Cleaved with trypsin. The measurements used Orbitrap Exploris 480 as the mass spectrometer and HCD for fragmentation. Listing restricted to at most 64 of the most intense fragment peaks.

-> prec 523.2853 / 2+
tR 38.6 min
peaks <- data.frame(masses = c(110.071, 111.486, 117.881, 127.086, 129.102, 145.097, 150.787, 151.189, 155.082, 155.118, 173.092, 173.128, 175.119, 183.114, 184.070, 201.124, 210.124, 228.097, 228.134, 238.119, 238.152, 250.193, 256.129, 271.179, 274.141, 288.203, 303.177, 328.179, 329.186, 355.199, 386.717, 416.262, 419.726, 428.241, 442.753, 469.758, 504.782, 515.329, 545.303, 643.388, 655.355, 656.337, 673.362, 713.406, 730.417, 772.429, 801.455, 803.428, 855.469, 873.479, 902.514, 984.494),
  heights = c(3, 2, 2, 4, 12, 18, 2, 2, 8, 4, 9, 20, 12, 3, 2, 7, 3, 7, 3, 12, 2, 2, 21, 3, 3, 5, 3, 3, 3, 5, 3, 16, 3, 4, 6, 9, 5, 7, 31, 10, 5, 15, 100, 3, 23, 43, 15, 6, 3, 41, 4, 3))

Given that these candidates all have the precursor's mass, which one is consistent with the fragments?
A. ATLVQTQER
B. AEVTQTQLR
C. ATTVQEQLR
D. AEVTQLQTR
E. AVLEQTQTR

C (ATTVQEQLR). Matching b and y ions: 3 for A, 3 for B, 10 for C, 1 for D and 1 for E.

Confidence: 99%
Identified fragments: [(145.10, "a2"), (155.08, "b2-H2O"), (173.09, "b2"), (173.13, "internal TV-CO"), (175.12, "y1"), (183.11, "internal TV-H2O"), (201.12, "internal TV"), (228.13, "internal VQ"), (256.13, "b3-H2O"), (271.18, "y2-NH3"), (274.14, "b3"), (288.20, "y2"), (328.18, "y5-H2O(2+)"), (355.20, "b4-H2O"), (386.72, "y6(2+)"), (416.26, "y3"), (428.24, "y7-H2O(2+)"), (545.30, "y4"), (655.36, "y5-H2O"), (656.34, "y5-NH3"), (673.36, "y5"), (772.43, "y6"), (855.47, "y7-H2O"), (873.48, "y7")]